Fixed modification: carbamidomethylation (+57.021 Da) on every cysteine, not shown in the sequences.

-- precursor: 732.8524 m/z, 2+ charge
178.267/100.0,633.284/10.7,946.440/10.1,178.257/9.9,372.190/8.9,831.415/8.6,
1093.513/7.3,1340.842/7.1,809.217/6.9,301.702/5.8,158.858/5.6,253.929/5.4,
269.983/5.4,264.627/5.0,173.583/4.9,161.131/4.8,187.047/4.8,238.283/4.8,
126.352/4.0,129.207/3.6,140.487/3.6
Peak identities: y(6) (633.284); y(8) +VV (831.415); y(9) +D (946.440); y(10) +F (1093.513); b(3) +[Gln->pyro-Glu]-QFI (372.190)
Interpretation: [Gln->pyro-Glu]-QFIFDVVNEGGEK
Match confidence: fairly high, 90%
Runners-up: none close
Modified residues: cyclisation to pyroglutamate on the N-terminus
Explained intensity: 20%
Bond coverage: 4 of 12
Source protein: Ryanodine receptor 2 (RYR2, A0A2I3MCG7)
Location: 4171-4183
Precursor neutral mass: 1463.690 Da

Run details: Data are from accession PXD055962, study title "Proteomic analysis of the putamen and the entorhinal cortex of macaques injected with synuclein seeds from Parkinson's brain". Digestion protease: trypsin. Acquired on Orbitrap Fusion Lumos with HCD.